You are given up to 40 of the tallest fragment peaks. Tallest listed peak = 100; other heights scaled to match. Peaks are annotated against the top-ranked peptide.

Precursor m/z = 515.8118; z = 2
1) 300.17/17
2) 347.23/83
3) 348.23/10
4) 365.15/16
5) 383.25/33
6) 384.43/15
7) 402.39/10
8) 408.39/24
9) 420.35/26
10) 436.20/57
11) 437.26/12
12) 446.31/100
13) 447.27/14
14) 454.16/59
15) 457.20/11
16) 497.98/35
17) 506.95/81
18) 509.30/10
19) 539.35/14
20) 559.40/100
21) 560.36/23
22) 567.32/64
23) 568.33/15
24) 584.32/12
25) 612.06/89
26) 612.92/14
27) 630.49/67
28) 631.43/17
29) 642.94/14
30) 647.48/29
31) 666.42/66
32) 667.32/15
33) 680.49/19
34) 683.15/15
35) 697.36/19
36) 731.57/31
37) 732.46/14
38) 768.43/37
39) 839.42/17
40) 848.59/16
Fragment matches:
m/z 300.17: b3
m/z 347.23: y3
m/z 383.25: b4-18
m/z 446.31: y4
m/z 447.27: y4 iso1
m/z 506.95: p-18^2
m/z 559.40: y5
m/z 560.36: y5 iso1
m/z 567.32: b6-18
m/z 568.33: b6-18 iso1
m/z 630.49: y6
m/z 631.43: y6 iso1
m/z 666.42: b7-18
m/z 667.32: b7-18 iso1
m/z 731.57: y7
m/z 732.46: y7 iso1
Leading candidate: EGLTAIVSIK
ID confidence: 0.99
Formula: C46H83N11O15; Precursor error: +2.0 ppm; Cleavages seen: 5 of 9; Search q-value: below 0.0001; Precursor neutral mass: 1029.609 Da; Residues the ladder does not order: E1-L3, S8-K10

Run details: The sample was sourced from Cutibacterium granulosum DSM 20700. Peptides were generated by digestion with trypsin. How were the spectra acquired? On Orbitrap Fusion Lumos, using CID. Fragment masses are of low resolution, good to about 0.5 m/z.